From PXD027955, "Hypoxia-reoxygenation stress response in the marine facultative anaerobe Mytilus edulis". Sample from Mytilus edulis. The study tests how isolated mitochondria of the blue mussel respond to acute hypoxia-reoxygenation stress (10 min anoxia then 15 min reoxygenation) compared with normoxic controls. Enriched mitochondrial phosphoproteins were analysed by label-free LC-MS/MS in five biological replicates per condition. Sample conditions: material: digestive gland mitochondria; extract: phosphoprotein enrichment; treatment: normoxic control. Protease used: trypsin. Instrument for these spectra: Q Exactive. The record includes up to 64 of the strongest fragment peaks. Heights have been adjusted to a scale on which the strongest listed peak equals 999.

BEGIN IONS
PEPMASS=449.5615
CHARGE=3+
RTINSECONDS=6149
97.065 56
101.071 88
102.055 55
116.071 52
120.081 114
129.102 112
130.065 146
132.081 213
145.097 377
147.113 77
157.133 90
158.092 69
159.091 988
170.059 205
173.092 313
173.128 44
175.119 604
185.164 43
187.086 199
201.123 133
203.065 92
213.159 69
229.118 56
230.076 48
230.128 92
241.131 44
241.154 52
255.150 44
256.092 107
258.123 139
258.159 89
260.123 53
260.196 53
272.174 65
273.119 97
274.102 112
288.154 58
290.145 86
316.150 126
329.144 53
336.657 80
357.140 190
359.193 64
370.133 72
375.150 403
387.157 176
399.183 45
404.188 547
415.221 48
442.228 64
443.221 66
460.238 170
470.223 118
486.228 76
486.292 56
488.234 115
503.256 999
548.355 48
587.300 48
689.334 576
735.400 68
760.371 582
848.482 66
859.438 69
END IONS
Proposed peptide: TASDIVAWVNDR [almost certain]
Elemental formula: C58H91N17O20
Matched intensity: 77%
Bond coverage: 10 of 11
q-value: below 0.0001
Species: Mytilus edulis
Neutral mass: 1345.663 Da
Stretches of unproven order: T1-A2
Annotation: a2+ 145.097; y1-NH3+ 158.092; W immonium 159.091; b2+ 173.092; y1+ 175.119; int(IV-CO) 185.164; int(DI-CO) 201.123; int(SD) 203.065; int(IV) 213.159; int(DI) 229.118; int(ND) 230.076; int(AW-CO) 230.128; int(ASD-H2O) 256.092; int(AW) 258.123; b3+ 260.123; y2-NH3+ 273.119; int(ASD) 274.102; y2+ 290.145; int(SDI) 316.150; int(VND) 329.144; y5-NH3++ 336.657; b4-H2O+ 357.140; b4+ 375.150; y3-NH3+ 387.157; y3+ 404.188; int(SDIV) 415.221; a5+ 460.238; b5-H2O+ 470.223; y4-NH3+ 486.228; b5+ 488.234; y4+ 503.256; b6+ 587.300; y5+ 689.334; y6+ 760.371; y7+ 859.438